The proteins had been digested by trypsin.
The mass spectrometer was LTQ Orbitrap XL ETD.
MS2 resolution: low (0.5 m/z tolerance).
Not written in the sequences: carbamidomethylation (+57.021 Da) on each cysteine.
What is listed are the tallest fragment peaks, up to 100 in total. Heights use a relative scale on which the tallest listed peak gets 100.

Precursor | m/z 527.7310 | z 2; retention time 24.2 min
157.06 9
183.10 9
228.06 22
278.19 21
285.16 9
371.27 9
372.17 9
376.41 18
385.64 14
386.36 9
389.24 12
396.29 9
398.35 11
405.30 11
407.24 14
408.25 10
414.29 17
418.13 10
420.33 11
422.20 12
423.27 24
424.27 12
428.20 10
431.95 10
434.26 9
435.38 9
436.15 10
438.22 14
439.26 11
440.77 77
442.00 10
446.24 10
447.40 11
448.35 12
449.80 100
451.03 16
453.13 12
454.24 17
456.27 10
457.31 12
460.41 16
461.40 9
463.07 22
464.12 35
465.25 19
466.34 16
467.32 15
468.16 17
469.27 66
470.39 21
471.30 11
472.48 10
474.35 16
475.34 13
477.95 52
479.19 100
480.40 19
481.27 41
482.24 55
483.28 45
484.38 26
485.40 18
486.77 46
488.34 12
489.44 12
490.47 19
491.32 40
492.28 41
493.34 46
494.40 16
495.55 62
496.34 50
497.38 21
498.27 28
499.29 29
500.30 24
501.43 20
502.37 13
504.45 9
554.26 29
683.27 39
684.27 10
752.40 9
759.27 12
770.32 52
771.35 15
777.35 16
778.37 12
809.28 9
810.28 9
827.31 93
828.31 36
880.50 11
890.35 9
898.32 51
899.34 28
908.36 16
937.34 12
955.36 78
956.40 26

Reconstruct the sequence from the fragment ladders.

Precursor (2+) at m/z 527.7310: neutral mass 1053.447 Da.

Start at 19.018 (water plus a proton) and follow the y series from the C-terminus:
y2 278.19: +259.17 = maybe C(+57.02) + V, or K/Q + M; order not shown
y3 407.24: +129.05 = E
y4 554.26: +147.02 = tentatively F, or M(+15.99)
y5 683.27: +129.01 = E
y6 770.32: +87.05 = S
y7 827.31: +56.99 = G
y8 898.32: +71.01 = A
y9 955.36: +57.04 = G
MH+ - last y ion: 99.09 = V

Reading the b ions from the N-terminus, with a proton (1.007) as the start:
b(n) 157.06: +156.05 = maybe R, or G + V; order not shown
b(n) 228.06: +71.00 = A
b(n) 285.16: +57.10 = G
b(n) 372.17: +87.01 = S
b(n) 777.35: +405.18 = an unassigned stretch
b(n) 908.36: +131.01 = M
How far from the last b ion to MH+ minus water? 128.08 = K/Q

Result: VGAGSE<147.02>EM(K/Q), incomplete where a mass is shown.

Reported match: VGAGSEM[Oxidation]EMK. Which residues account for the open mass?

The gap of 147.02 is M[Oxidation], calculated 147.035.
Its calculated mass is 1053.447 Da, and the precursor gives 1053.447.

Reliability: 0.98
Peak annotations: 157.06 = b_2, 228.06 = b_3, 278.19 = y_2, 285.16 = b_4, 372.17 = b_5, 407.24 = y_3, 414.29 = y_7(2+), 449.80 = y_8(2+), 554.26 = y_4, 683.27 = y_5, 684.27 = y_5 13C, 759.27 = b_8-H2O, 770.32 = y_6, 771.35 = y_6 13C, 777.35 = b_8, 809.28 = y_7-H2O, 827.31 = y_7, 828.31 = y_7 13C, 890.35 = b_9-H2O, 898.32 = y_8, 899.34 = y_8 13C, 908.36 = b_9, 937.34 = y_9-H2O, 955.36 = y_9, 956.40 = y_9 13C